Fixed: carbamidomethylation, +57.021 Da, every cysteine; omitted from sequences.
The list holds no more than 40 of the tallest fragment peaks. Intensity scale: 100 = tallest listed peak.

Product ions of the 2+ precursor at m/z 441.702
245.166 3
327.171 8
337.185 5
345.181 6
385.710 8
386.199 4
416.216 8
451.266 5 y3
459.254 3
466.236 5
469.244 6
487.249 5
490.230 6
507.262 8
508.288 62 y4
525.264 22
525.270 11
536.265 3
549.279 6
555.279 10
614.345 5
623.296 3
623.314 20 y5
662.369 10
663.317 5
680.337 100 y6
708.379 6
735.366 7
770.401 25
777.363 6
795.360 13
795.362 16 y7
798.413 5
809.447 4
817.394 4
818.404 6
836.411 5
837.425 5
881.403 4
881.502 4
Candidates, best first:
#1 SDGDGLYR (0.99)
Mods: none; Explained intensity: 46%; Cleavages seen: 5 of 7; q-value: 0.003; Stretches of unproven order: L6-R8

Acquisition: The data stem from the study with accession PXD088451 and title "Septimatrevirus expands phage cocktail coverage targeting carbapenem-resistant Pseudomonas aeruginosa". Digestion enzyme: trypsin. Tandem mass spectra were obtained on timsTOF HT.